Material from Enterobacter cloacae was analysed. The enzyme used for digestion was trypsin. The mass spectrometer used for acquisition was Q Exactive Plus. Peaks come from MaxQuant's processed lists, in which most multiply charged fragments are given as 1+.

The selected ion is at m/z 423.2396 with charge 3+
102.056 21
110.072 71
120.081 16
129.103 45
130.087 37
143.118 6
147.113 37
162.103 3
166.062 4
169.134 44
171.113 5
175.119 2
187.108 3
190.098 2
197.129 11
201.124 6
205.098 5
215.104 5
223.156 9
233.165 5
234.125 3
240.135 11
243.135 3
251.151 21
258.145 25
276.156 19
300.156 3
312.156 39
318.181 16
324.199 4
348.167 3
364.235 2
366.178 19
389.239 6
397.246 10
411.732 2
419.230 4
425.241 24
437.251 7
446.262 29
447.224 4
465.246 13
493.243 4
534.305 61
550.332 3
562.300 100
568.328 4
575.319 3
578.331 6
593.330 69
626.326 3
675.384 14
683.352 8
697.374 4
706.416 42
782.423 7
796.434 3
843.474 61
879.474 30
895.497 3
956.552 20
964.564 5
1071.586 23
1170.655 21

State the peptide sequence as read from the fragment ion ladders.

The precursor m/z of 423.2396 at charge 3+ translates to a neutral mass of 1266.697 Da.

y-ion ladder, read starting at the C-terminus, from H2O plus a proton (19.018):
y1 147.113: +128.095 = K
y2 276.156: +129.043 = E
y3 389.239: +113.083 = L/I
y4 446.262: +57.023 = G
y5 593.330: +147.068 = F
y6 706.416: +113.086 = L/I
y7 843.474: +137.058 = H
y8 956.552: +113.078 = L/I
y9 1071.586: +115.034 = D
y10 1170.655: +99.069 = V
From the last y ion up to MH+: 97.05 = P

Reading from the N-terminal end, the b series starts at a proton (1.007):
b2 197.129: +196.122 = a mass that would fit P + V
b3 312.156: +115.027 = D
b4 425.241: +113.085 = L/I
b5 562.300: +137.059 = H
b6 675.384: +113.084 = L/I
b8 879.474: +204.090 = a mass that would fit F + G
Subtract the last b ion from the whole peptide (MH+, less water): 370.22 = a gap, left open

Assigned peptide PVDLHIFGLEK, theoretical mass 1266.697 Da. These steps cannot tell L from I.

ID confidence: 99%
Labelled peaks: 562.30 = b5, 110.07 = imm(H), 593.33 = y5, 843.47 = y7, 534.31 = a5, 129.10 = y1-H2O, 169.13 = a2, 706.42 = y6, 312.16 = b3, 147.11 = y1, 130.09 = y1-NH3, 879.47 = b8, 446.26 = y4, 258.15 = y2-H2O, 425.24 = b4, 1071.59 = y9, 1170.66 = y10, 102.06 = imm(E), 251.15 = int. LH, 956.55 = y8, 276.16 = y2, 366.18 = int. DLH, 318.18 = int. IFG, 120.08 = imm(F), 675.38 = b6, 465.25 = int. VDLH, 197.13 = b2, 397.25 = a4, 223.16 = int. LH-CO, 389.24 = y3, 143.12 = int. GL-CO, 205.10 = int. FG, 215.10 = int. VD, 171.11 = int. GL, 447.22 = int. FGLE, 187.11 = int. VD-CO, 243.14 = int. LE, 300.16 = int. GLE, 575.32 = y5-H2O, 364.24 = int. LHI, 411.73 = b7++